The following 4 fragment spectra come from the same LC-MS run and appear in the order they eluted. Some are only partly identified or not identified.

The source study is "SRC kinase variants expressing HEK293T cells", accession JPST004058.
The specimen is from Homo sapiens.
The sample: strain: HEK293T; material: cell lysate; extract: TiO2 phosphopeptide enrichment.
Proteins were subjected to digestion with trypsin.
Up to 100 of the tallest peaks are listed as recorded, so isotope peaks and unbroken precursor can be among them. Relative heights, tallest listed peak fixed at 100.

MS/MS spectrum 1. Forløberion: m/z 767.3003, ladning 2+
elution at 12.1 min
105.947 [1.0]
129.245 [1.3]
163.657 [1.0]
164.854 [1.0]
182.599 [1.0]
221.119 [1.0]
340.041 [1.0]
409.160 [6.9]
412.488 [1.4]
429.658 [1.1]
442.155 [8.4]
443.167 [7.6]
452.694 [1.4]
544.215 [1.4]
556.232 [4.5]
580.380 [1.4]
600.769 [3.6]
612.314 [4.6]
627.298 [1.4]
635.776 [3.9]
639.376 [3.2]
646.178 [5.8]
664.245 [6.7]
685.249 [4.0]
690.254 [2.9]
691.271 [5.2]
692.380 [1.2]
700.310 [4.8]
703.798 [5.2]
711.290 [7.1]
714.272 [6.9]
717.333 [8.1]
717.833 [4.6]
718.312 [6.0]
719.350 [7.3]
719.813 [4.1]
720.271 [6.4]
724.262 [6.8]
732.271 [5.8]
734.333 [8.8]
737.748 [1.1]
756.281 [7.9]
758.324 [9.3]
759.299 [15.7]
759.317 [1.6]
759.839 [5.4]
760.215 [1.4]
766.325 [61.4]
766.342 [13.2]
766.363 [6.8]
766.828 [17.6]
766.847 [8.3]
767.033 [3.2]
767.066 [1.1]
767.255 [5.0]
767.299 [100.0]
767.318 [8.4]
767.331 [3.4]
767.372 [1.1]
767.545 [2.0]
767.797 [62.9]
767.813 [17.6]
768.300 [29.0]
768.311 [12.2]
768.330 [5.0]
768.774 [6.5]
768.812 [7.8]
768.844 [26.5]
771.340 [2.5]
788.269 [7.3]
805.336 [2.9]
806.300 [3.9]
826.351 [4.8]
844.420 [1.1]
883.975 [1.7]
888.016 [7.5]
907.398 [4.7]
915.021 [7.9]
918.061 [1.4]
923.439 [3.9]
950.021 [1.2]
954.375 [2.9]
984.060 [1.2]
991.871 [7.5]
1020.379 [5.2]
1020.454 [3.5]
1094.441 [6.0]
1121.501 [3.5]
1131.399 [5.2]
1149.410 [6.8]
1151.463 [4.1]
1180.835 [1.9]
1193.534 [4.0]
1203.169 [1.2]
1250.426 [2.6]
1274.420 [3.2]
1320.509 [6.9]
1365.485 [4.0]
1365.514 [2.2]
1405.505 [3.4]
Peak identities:
788.269  y5-NH3
711.290  b7-H2O
1149.410  y8
718.312  precursor-H3PO4^2
1020.379  y7
1131.399  y8-H2O
685.249  b11-H2O^2
1365.485  y10
690.254  y4
1250.426  b10
Call: APSEESQDY(+79.97)YHK (60%); alternatively APSEESQDYY(+79.97)HK (30%)
Neutral mass: 1532.586 Da

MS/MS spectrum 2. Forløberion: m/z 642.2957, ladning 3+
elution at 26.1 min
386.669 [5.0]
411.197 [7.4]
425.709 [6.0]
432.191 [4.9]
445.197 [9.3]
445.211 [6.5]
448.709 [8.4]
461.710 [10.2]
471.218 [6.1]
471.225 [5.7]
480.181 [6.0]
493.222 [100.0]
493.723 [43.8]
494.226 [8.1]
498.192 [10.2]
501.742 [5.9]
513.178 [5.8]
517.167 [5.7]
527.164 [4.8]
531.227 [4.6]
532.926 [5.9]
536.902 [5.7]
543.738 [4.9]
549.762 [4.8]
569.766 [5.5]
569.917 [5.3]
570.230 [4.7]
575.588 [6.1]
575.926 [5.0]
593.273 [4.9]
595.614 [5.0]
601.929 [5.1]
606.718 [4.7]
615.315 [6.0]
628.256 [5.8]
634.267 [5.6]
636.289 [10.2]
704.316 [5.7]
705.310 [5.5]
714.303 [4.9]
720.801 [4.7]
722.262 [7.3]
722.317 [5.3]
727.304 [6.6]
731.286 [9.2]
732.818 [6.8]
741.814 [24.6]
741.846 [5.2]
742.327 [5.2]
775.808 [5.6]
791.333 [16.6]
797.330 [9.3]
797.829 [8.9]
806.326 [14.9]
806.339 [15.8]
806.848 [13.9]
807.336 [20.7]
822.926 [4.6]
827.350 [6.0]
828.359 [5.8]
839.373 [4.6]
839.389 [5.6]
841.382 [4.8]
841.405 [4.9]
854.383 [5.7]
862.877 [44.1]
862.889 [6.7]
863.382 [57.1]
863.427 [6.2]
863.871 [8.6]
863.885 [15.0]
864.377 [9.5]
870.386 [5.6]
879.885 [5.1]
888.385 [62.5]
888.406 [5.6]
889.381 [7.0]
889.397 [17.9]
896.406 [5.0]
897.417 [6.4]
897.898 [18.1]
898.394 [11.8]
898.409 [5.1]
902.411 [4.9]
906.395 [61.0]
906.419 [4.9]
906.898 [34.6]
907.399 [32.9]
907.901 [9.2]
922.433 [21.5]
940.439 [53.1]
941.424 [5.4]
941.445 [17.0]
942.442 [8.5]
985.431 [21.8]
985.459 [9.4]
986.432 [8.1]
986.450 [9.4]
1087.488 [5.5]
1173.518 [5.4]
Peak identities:
493.222  y9^2
888.385  y8
906.395  y17^2
863.382  y16^2 iso1
940.439  b9
862.877  y16^2
493.723  y9^2 iso1
906.898  y17^2 iso1
907.399  y17^2 iso2
741.814  y14^2
985.431  y9
922.433  b9-H2O
941.445  b9 iso1
791.333  y7
806.339  y15^2
863.885  y16^2 iso2
806.848  y15^2 iso1
636.289  precursor-H2O^3
461.710  b9-H2O^2
797.330  y15-H2O^2
907.901  y17^2 iso3
797.829  y15-H2O^2 iso1
942.442  b9 iso2
986.432  y9 iso1
494.226  y9^2 iso2
411.197  b8-H2O^2
889.381  y8 iso1
732.818  y14-H2O^2
575.588  y16^3
839.389  b8
1173.518  y11
575.926  y16^3 iso1
543.738  y10^2
Call: LSLEGDHSTPPSAY(+79.97)GSVK (99%)
Chemical formula: C80H126N21O32P
Cleavages seen: 9 of 17
Neutral mass: 1923.865 Da

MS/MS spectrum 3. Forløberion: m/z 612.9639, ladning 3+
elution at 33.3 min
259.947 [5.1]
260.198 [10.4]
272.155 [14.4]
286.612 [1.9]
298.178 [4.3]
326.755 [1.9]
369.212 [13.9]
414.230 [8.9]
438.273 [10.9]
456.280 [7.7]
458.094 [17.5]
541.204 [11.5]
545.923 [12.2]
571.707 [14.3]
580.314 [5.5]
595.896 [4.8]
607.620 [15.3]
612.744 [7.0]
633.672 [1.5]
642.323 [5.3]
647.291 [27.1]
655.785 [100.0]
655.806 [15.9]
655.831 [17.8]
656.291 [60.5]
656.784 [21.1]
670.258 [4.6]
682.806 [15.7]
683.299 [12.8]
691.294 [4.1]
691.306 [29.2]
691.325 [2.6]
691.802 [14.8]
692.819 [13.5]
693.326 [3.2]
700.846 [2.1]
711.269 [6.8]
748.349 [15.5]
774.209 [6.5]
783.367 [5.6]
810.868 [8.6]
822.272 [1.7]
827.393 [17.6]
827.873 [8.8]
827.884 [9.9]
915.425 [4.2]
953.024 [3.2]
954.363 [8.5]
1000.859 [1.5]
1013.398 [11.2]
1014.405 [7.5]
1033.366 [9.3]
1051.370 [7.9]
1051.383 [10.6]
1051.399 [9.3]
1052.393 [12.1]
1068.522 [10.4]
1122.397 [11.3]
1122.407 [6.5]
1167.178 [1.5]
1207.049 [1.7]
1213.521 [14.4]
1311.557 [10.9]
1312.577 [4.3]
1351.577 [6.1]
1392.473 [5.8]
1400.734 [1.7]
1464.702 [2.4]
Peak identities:
655.785  y10^2
656.291  y10^2 iso1
691.306  y11^2
682.806  y11-NH3^2
691.802  y11^2 iso1
1213.521  y9
369.212  LAPS internal
541.204  PSIY(+79.97) internal
1013.398  y7
438.273  b5-H2O
260.198  y2
456.280  b5
1014.405  y7 iso1
783.367  y13^2
580.314  precursor-H3PO4^3
298.178  PSI internal
Call: LASALAPSIY(+79.97)EHEDIK (90%)
Chemical formula: C79H126N19O29P
Cleavages seen: 6 of 15
Neutral mass: 1835.870 Da

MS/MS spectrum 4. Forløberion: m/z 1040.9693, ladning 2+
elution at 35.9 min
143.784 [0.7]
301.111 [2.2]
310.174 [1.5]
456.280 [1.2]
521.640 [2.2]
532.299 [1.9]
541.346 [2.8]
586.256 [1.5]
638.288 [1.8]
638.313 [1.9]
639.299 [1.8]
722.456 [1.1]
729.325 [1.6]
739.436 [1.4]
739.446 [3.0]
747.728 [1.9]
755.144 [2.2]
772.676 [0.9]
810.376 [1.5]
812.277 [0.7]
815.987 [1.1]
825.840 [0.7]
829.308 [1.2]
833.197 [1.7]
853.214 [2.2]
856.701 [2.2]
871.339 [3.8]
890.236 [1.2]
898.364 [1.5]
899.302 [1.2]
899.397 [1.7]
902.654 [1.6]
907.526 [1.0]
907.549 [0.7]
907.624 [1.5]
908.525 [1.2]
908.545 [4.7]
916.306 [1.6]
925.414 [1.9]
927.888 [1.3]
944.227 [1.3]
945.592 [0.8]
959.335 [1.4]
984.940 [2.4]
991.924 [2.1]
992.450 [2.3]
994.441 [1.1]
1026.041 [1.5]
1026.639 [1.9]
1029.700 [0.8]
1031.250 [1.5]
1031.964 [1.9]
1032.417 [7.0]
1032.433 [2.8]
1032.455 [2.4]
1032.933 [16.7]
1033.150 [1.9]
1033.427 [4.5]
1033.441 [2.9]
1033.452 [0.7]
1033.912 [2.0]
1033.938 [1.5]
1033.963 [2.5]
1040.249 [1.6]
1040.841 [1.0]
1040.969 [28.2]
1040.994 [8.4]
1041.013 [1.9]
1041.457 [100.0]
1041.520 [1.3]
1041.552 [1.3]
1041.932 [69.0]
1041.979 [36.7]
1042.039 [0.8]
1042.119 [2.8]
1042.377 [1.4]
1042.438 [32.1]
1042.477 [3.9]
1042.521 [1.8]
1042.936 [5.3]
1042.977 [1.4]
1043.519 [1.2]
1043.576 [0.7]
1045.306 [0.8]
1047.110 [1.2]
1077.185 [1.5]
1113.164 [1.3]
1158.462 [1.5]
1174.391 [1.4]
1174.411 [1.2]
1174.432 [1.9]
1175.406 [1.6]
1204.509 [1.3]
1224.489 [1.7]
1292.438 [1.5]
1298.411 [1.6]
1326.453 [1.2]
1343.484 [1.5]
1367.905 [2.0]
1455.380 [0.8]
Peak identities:
1040.969  precursor^2
739.446  y7
541.346  y5
1031.964  precursor-H2O^2
916.306  b7
1175.406  b9 iso1
586.256  b5
829.308  b6
1174.411  b9
899.302  b7-NH3
907.526  y9
812.277  b6-NH3
Call: WVNGEY(+79.97)SEEPAPTPVLGR (90%)
Chemical formula: C90H134N23O32P
Cleavages seen: 6 of 17
Neutral mass: 2079.924 Da